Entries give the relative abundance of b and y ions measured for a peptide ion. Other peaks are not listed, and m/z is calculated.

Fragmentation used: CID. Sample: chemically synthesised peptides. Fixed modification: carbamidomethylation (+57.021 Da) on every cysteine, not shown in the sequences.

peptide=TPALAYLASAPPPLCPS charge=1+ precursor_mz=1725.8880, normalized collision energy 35
Masse 573.270, Int. 0.01 y5
Masse 617.329, Int. 0.01 b6
Masse 670.323, Int. 0.06 y6
Masse 730.413, Int. 0.01 b7
Masse 767.376, Int. 1.00 y7
Masse 801.451, Int. 0.01 b8
Masse 838.413, Int. 0.05 y8
Masse 888.483, Int. 0.01 b9
Masse 925.445, Int. 0.02 y9
Masse 959.520, Int. 0.04 b10
Masse 996.482, Int. 0.01 y10
Masse 1056.572, Int. 0.01 b11
Masse 1109.566, Int. 0.01 y11
Masse 1153.625, Int. 0.01 b12
Masse 1250.678, Int. 0.01 b13
Masse 1272.629, Int. 0.01 y12
Masse 1343.666, Int. 0.01 y13
Masse 1363.762, Int. 0.02 b14
Masse 1456.750, Int. 0.01 y14
Masse 1523.793, Int. 0.14 b15
Masse 1527.788, Int. 0.01 y15
Masse 1620.845, Int. 0.01 b16

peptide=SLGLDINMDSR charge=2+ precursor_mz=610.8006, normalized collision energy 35
Masse 175.119, Int. 0.01 y1
Masse 201.123, Int. 0.26 b2
Masse 258.145, Int. 0.22 b3
Masse 262.151, Int. 0.16 y2
Masse 311.634, Int. 0.02 y5++
Masse 368.176, Int. 0.01 y6++
Masse 371.229, Int. 0.18 b4
Masse 377.178, Int. 0.10 y3
Masse 482.232, Int. 0.05 y8++
Masse 486.256, Int. 0.19 b5
Masse 508.218, Int. 0.10 y4
Masse 510.743, Int. 0.49 y9++
Masse 567.285, Int. 0.14 y10++
Masse 599.340, Int. 0.18 b6
Masse 622.261, Int. 0.52 y5
Masse 713.383, Int. 0.03 b7
Masse 735.345, Int. 0.35 y6
Masse 844.423, Int. 0.07 b8
Masse 850.372, Int. 1.00 y7
Masse 959.450, Int. 0.15 b9
Masse 963.456, Int. 0.11 y8
Masse 1020.478, Int. 0.86 y9
Masse 1046.482, Int. 0.02 b10
Masse 1133.562, Int. 0.01 y10

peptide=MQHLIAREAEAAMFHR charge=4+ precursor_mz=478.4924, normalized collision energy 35
Masse 156.593, Int. 0.01 y2++
Masse 175.119, Int. 0.03 y1
Masse 197.434, Int. 0.01 y4+++
Masse 199.086, Int. 0.01 b3++
Masse 221.113, Int. 0.01 y5+++
Masse 230.127, Int. 0.04 y3++
Masse 260.106, Int. 0.08 b2
Masse 284.162, Int. 0.01 b7+++
Masse 295.647, Int. 0.07 y4++
Masse 312.170, Int. 0.09 b5++
Masse 312.178, Int. 0.09 y2
Masse 327.176, Int. 0.01 b8+++
Masse 331.166, Int. 0.04 y5++
Masse 354.499, Int. 0.01 y9+++
Masse 366.684, Int. 0.06 y6++
Masse 393.869, Int. 0.03 b10+++
Masse 397.165, Int. 0.04 b3
Masse 406.533, Int. 0.01 y10+++
Masse 417.549, Int. 0.04 b11+++
Masse 430.212, Int. 0.04 y11+++
Masse 431.205, Int. 0.04 y7++
Masse 441.228, Int. 0.07 b12+++
Masse 459.246, Int. 0.32 y3
Masse 466.724, Int. 0.07 y8++
Masse 467.907, Int. 0.12 y12+++
Masse 490.261, Int. 0.01 b8++
Masse 505.601, Int. 0.11 y13+++
Masse 510.249, Int. 0.03 b4
Masse 525.779, Int. 0.01 b9++
Masse 531.245, Int. 0.04 y9++
Masse 551.288, Int. 1.00 y14+++
Masse 590.287, Int. 0.29 y4
Masse 590.301, Int. 0.29 b10++
Masse 593.974, Int. 0.10 y15+++
Masse 609.296, Int. 0.03 y10++
Masse 623.333, Int. 0.02 b5
Masse 625.819, Int. 0.41 b11++
Masse 644.814, Int. 0.05 y11++
Masse 661.324, Int. 0.61 y5
Masse 661.338, Int. 0.61 b12++
Masse 694.370, Int. 0.01 b6
Masse 701.356, Int. 0.09 y12++
Masse 726.858, Int. 0.02 b13++
Masse 732.361, Int. 0.02 y6
Masse 757.898, Int. 0.05 y13++
Masse 800.392, Int. 0.01 b14++
Masse 826.428, Int. 0.01 y14++
Masse 850.472, Int. 0.01 b7
Masse 861.404, Int. 0.01 y7
Masse 932.441, Int. 0.01 y8
Masse 979.514, Int. 0.01 b8
Masse 1050.551, Int. 0.01 b9
Masse 1179.594, Int. 0.01 b10
Masse 1321.668, Int. 0.01 b12
Masse 1452.709, Int. 0.01 b13

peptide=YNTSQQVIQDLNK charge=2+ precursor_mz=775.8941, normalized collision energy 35
Masse 261.156, Int. 0.13 y2
Masse 278.114, Int. 0.12 b2
Masse 374.240, Int. 0.10 y3
Masse 379.161, Int. 0.09 b3
Masse 415.243, Int. 0.01 y7++
Masse 466.193, Int. 0.03 b4
Masse 489.267, Int. 0.52 y4
Masse 543.301, Int. 0.03 y9++
Masse 586.817, Int. 0.01 y10++
Masse 594.252, Int. 0.08 b5
Masse 617.325, Int. 0.80 y5
Masse 637.341, Int. 0.25 y11++
Masse 694.362, Int. 0.06 y12++
Masse 722.310, Int. 0.13 b6
Masse 730.409, Int. 1.00 y6
Masse 821.379, Int. 0.26 b7
Masse 829.478, Int. 0.43 y7
Masse 934.463, Int. 0.31 b8
Masse 957.536, Int. 0.46 y8
Masse 1062.521, Int. 0.28 b9
Masse 1085.595, Int. 0.26 y9
Masse 1172.627, Int. 0.37 y10
Masse 1177.548, Int. 0.15 b10
Masse 1273.675, Int. 0.43 y11
Masse 1290.632, Int. 0.18 b11
Masse 1387.718, Int. 0.04 y12
Masse 1404.675, Int. 0.10 b12

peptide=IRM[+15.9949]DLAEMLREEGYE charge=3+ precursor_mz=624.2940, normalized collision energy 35
Masse 209.118, Int. 0.01 b3++
Masse 270.192, Int. 0.01 b2
Masse 311.124, Int. 0.04 y2
Masse 323.173, Int. 0.01 b5++
Masse 358.692, Int. 0.01 b6++
Masse 368.145, Int. 0.04 y3
Masse 417.228, Int. 0.01 b3
Masse 423.213, Int. 0.01 b7++
Masse 448.211, Int. 0.01 y7++
Masse 488.733, Int. 0.04 b8++
Masse 497.188, Int. 0.01 y4
Masse 513.732, Int. 0.02 y8++
Masse 532.255, Int. 0.02 b4
Masse 545.275, Int. 0.06 b9++
Masse 578.253, Int. 0.02 y9++
Masse 613.772, Int. 0.01 y10++
Masse 645.339, Int. 0.01 b5
Masse 670.314, Int. 0.01 y11++
Masse 687.847, Int. 0.06 b11++
Masse 716.376, Int. 0.01 b6
Masse 752.368, Int. 0.38 b12++
Masse 780.879, Int. 0.31 b13++
Masse 782.332, Int. 0.10 y6
Masse 801.345, Int. 0.01 y13++
Masse 845.419, Int. 0.01 b7
Masse 862.411, Int. 1.00 b14++
Masse 879.395, Int. 0.01 y14++
Masse 895.416, Int. 0.01 y7
Masse 976.459, Int. 0.01 b8
Masse 1026.456, Int. 0.01 y8
Masse 1089.543, Int. 0.01 b9
Masse 1155.499, Int. 0.01 y9

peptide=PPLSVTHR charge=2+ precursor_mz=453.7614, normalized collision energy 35
Masse 175.119, Int. 0.10 y1
Masse 195.113, Int. 0.02 b2
Masse 300.167, Int. 0.02 y5++
Masse 308.197, Int. 0.05 b3
Masse 312.178, Int. 0.03 y2
Masse 356.709, Int. 0.06 y6++
Masse 395.229, Int. 0.03 b4
Masse 405.235, Int. 1.00 y7++
Masse 413.226, Int. 0.15 y3
Masse 494.297, Int. 0.02 b5
Masse 512.294, Int. 0.06 y4
Masse 595.345, Int. 0.01 b6
Masse 599.326, Int. 0.27 y5
Masse 712.410, Int. 0.17 y6
Masse 732.404, Int. 0.10 b7
Masse 809.463, Int. 0.22 y7

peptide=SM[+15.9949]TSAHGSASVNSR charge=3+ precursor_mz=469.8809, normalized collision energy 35
Masse 175.119, Int. 0.01 y1
Masse 188.601, Int. 0.01 y3++
Masse 235.075, Int. 0.09 b2
Masse 238.135, Int. 0.01 y4++
Masse 262.151, Int. 0.01 y2
Masse 281.651, Int. 0.01 y5++
Masse 316.129, Int. 0.02 b6++
Masse 317.169, Int. 0.01 y6++
Masse 336.122, Int. 0.04 b3
Masse 344.640, Int. 0.01 b7++
Masse 360.685, Int. 0.01 y7++
Masse 376.194, Int. 0.07 y3
Masse 388.156, Int. 0.02 b8++
Masse 389.196, Int. 0.01 y8++
Masse 423.674, Int. 0.03 b9++
Masse 457.726, Int. 0.57 y9++
Masse 475.262, Int. 0.02 y4
Masse 493.244, Int. 0.03 y10++
Masse 494.192, Int. 0.01 b5
Masse 516.724, Int. 0.01 b11++
Masse 536.760, Int. 0.13 y11++
Masse 562.294, Int. 0.07 y5
Masse 573.746, Int. 0.01 b12++
Masse 587.284, Int. 1.00 y12++
Masse 617.262, Int. 0.01 b13++
Masse 631.250, Int. 0.01 b6
Masse 633.331, Int. 0.04 y6
Masse 660.802, Int. 0.02 y13++
Masse 688.272, Int. 0.01 b7
Masse 720.363, Int. 0.01 y7
Masse 775.304, Int. 0.01 b8
Masse 777.385, Int. 0.04 y8
Masse 846.341, Int. 0.01 b9
Masse 914.444, Int. 0.01 y9
Masse 933.373, Int. 0.01 b10
Masse 985.481, Int. 0.01 y10
Masse 1032.442, Int. 0.01 b11
Masse 1072.513, Int. 0.01 y11

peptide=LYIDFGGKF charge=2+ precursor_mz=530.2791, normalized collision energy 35
Masse 166.086, Int. 0.04 y1
Masse 204.616, Int. 0.01 y4++
Masse 277.155, Int. 0.42 b2
Masse 278.150, Int. 0.04 y5++
Masse 294.181, Int. 0.01 y2
Masse 335.663, Int. 0.01 y6++
Masse 351.203, Int. 0.02 y3
Masse 390.239, Int. 0.08 b3
Masse 392.205, Int. 0.03 y7++
Masse 408.224, Int. 0.09 y4
Masse 447.740, Int. 0.02 b8++
Masse 473.737, Int. 0.02 y8++
Masse 505.266, Int. 0.09 b4
Masse 555.293, Int. 0.13 y5
Masse 652.334, Int. 0.06 b5
Masse 670.320, Int. 0.32 y6
Masse 709.356, Int. 0.02 b6
Masse 766.377, Int. 0.03 b7
Masse 783.404, Int. 1.00 y7
Masse 894.472, Int. 0.17 b8
Masse 946.467, Int. 0.05 y8

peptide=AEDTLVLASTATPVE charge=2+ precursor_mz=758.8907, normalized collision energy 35
Masse 247.129, Int. 0.01 y2
Masse 316.114, Int. 0.01 b3
Masse 344.182, Int. 0.27 y3
Masse 417.162, Int. 0.02 b4
Masse 445.229, Int. 0.24 y4
Masse 516.266, Int. 0.04 y5
Masse 530.246, Int. 0.11 b5
Masse 617.314, Int. 0.35 y6
Masse 629.314, Int. 0.70 b6
Masse 704.346, Int. 0.95 y7
Masse 742.398, Int. 0.69 b7
Masse 775.383, Int. 0.89 y8
Masse 813.435, Int. 0.79 b8
Masse 888.467, Int. 1.00 y9
Masse 900.467, Int. 0.40 b9
Masse 987.536, Int. 0.17 y10
Masse 1001.515, Int. 0.04 b10
Masse 1072.552, Int. 0.20 b11
Masse 1100.620, Int. 0.02 y11
Masse 1173.600, Int. 0.23 b12
Masse 1201.667, Int. 0.01 y12
Masse 1270.652, Int. 0.01 b13
Masse 1316.694, Int. 0.01 y13
Masse 1369.721, Int. 0.05 b14

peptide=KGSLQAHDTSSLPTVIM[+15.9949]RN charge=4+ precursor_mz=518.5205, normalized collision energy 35
Masse 186.124, Int. 0.01 b2
Masse 218.602, Int. 0.02 y3++
Masse 241.470, Int. 0.01 b7+++
Masse 257.653, Int. 0.01 b5++
Masse 273.156, Int. 0.01 b3
Masse 275.144, Int. 0.15 y4++
Masse 289.162, Int. 0.06 y2
Masse 293.171, Int. 0.01 b6++
Masse 313.495, Int. 0.01 b9+++
Masse 324.679, Int. 0.08 y5++
Masse 342.505, Int. 0.01 b10+++
Masse 361.701, Int. 0.06 b7++
Masse 371.516, Int. 0.01 b11+++
Masse 375.202, Int. 0.01 y6++
Masse 386.240, Int. 0.01 b4
Masse 409.211, Int. 0.05 b12+++
Masse 419.214, Int. 0.06 b8++
Masse 423.729, Int. 0.36 y7++
Masse 436.197, Int. 0.31 y3
Masse 441.561, Int. 0.05 b13+++
Masse 469.738, Int. 0.09 b9++
Masse 475.244, Int. 0.16 b14+++
Masse 480.271, Int. 0.02 y8++
Masse 496.249, Int. 0.07 y13+++
Masse 508.267, Int. 0.16 b15+++
Masse 513.254, Int. 0.01 b10++
Masse 514.298, Int. 0.01 b5
Masse 523.787, Int. 0.01 y9++
Masse 545.962, Int. 0.24 b16+++
Masse 549.281, Int. 0.70 y4
Masse 556.770, Int. 0.25 b11++
Masse 562.614, Int. 0.01 y15+++
Masse 567.303, Int. 0.01 y10++
Masse 585.336, Int. 0.03 b6
Masse 594.973, Int. 0.16 b17+++
Masse 600.309, Int. 0.03 y16+++
Masse 613.312, Int. 1.00 b12++
Masse 629.319, Int. 0.01 y17+++
Masse 647.007, Int. 0.19 b18+++
Masse 648.327, Int. 0.13 y18+++
Masse 648.350, Int. 0.13 y5
Masse 661.839, Int. 0.03 b13++
Masse 675.340, Int. 0.03 y12++
Masse 712.362, Int. 0.26 b14++
Masse 722.394, Int. 0.01 b7
Masse 743.870, Int. 0.01 y13++
Masse 749.397, Int. 0.04 y6
Masse 761.897, Int. 0.19 b15++
Masse 779.388, Int. 0.01 y14++
Masse 818.439, Int. 0.06 b16++
Masse 837.421, Int. 0.01 b8
Masse 843.417, Int. 0.01 y15++
Masse 846.450, Int. 0.01 y7
Masse 938.469, Int. 0.01 b9
Masse 943.475, Int. 0.01 y17++
Masse 1025.501, Int. 0.01 b10
Masse 1112.533, Int. 0.01 b11
Masse 1225.617, Int. 0.01 b12
Masse 1322.670, Int. 0.01 b13